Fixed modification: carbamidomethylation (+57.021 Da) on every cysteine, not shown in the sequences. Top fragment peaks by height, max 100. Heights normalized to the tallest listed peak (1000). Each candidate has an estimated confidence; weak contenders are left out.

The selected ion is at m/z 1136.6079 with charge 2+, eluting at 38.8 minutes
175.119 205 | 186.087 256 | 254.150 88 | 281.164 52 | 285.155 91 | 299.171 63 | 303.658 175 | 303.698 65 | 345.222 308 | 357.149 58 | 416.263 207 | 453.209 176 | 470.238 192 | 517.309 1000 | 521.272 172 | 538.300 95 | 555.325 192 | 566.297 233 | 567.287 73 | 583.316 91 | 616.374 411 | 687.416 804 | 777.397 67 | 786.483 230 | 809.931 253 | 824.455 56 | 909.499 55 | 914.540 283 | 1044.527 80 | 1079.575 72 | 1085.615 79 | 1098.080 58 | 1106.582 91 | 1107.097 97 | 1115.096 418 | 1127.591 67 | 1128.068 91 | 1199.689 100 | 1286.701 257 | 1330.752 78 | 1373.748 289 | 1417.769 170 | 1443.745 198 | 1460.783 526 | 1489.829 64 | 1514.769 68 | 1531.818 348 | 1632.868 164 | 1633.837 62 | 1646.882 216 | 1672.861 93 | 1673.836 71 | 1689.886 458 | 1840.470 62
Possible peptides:
1. ANINGLGTASSSNK(carb)QVAVTAGLR (high)
Theoretical neutral mass: 2271.1931 Da; Precursor mass error: +3.6 ppm; Share of listed intensity explained: 69%; Backbone bonds with an ion: 17 of 22; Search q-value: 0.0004; Precursor neutral mass: 2271.201 Da; Order taken from the database: A1-N2, N4-G5, N13-K14, G21-L22
Assigned peaks:
175.119 y1
345.222 y3
416.263 y4
517.309 y5
616.374 y6
687.416 y7
786.483 y8
914.540 y9
1199.689 y11
1373.748 y13
1460.783 y14
1531.818 y15
1632.868 y16
1689.886 y17
186.087 b2
299.171 b3
470.238 b5
583.316 b6
1443.745 y14-17
1672.861 y17-17
281.164 b3-18
453.209 b5-17
566.297 b6-17
555.325 a6
1127.591 p-18(2+)
285.155 ING internal

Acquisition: The sample derives from Burkholderia sp. H5.7(2011). The sample: strain: SRS-46; genome: SAMN08567954; material: cells; treatment: uranyl nitrate; dose: 1000 µM uranium; time: 1 day; medium: 4 M medium with 0.04% yeast extract. Digestion was done with trypsin. The mass spectrometer was Q Exactive.